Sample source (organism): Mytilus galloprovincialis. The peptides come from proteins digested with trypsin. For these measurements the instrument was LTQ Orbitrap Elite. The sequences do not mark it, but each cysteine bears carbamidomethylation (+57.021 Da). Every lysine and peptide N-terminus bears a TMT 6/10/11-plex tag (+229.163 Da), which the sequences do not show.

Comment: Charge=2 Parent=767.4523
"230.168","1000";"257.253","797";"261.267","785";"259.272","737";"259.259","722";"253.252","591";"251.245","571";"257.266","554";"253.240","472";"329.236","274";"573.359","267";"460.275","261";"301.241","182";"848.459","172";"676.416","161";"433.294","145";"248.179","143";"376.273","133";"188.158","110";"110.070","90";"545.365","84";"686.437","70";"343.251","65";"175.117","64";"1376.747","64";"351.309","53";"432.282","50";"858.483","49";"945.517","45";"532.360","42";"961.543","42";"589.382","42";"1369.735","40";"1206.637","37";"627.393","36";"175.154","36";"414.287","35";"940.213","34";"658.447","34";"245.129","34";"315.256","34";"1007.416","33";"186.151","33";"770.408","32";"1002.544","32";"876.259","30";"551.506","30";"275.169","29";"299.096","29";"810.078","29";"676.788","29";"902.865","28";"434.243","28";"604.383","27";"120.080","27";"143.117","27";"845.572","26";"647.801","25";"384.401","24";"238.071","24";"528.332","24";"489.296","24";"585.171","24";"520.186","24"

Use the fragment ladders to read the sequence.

Neutral mass 1532.890 Da (precursor m/z 767.4523, 2+).

y ladder (C-terminus first), start = water + proton (19.018):
y1 376.273: +357.255 = K(+229.16)
y2 433.294: +57.021 = G
y3 532.360: +99.066 = V
y4 589.382: +57.022 = G
y5 676.416: +87.034 = S
y7 848.459: +172.043 = a gap, perhaps D + G
y8 961.543: +113.084 = L/I
Step from the last y ion to MH+: 572.35 = a gap, not read here

b series, N-terminal residue first, counted from a proton (1.007):
b1 329.236: +328.229 = V with the terminal +229.16
b2 460.275: +131.039 = M
b3 573.359: +113.084 = L/I
b4 686.437: +113.078 = L/I
b6 858.483: +172.046 = a gap, perhaps D + G
b7 945.517: +87.034 = S
b8 1002.544: +57.027 = G
Remainder from the last b ion to MH+ minus water: 513.34 = a gap, perhaps K(+229.16) + R

So far the sequence reads VMLL[172.046]SGVGK, with masses in place of the unread parts. Leu and Ile weigh the same, so both are written L.

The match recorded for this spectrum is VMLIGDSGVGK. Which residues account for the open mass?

- GD: calculated 172.048, observed 172.046
Total: 1532.900 Da calculated, 1532.890 Da from the precursor.

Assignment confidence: confident, 99%
Ions assigned: {"230.168": "cleaved tag", "301.241": "a1", "329.236": "b1", "376.273": "y1", "432.282": "a2", "433.294": "y2", "460.275": "b2", "532.360": "y3", "545.365": "a3", "573.359": "b3", "589.382": "y4", "658.447": "a4", "676.416": "y5", "686.437": "b4", "848.459": "y7", "858.483": "b6", "945.517": "b7", "961.543": "y8", "1002.544": "b8"}